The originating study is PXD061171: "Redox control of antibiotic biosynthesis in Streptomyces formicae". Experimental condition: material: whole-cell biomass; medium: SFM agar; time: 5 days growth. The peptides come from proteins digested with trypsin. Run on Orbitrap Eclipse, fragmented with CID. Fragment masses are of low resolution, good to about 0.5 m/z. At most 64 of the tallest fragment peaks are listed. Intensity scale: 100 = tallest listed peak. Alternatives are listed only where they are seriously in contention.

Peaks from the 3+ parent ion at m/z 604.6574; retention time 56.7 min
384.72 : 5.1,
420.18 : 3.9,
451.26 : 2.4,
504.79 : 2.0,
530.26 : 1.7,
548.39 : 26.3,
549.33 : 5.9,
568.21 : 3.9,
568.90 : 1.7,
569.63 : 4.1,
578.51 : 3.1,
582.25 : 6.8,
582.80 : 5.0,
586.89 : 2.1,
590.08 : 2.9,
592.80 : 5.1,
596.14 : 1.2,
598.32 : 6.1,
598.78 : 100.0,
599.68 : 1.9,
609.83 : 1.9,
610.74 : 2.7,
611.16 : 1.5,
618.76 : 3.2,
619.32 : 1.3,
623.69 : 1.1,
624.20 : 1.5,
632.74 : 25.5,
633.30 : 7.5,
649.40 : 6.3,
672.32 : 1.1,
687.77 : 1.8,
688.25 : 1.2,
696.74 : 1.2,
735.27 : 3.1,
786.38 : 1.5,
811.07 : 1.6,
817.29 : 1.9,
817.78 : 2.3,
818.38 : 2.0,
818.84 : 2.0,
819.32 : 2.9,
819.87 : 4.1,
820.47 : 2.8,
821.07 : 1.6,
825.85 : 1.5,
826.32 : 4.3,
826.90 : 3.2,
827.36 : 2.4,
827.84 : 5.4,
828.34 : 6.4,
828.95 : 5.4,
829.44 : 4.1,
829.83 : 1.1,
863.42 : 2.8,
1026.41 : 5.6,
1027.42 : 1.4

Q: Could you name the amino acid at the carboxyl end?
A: K, that is, lysine.

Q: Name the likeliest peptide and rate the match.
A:
1. [+304.2071]-DWEQYHTPK[+304.2071]	0.99

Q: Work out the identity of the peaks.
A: 451.26 [y1]; 548.39 [y2]; 649.40 [y3]; 420.18 [b1]; 735.27 [b3]; 863.42 [b4]; 1026.41 [b5]; 582.25 [b6++]; 632.74 [b7++]; 598.78 [parent-H2O+++]; 549.33 [y2 M+1]; 1027.42 [b5 M+1]

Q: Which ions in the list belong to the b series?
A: b1, b3, b4, b5, b6 and b7.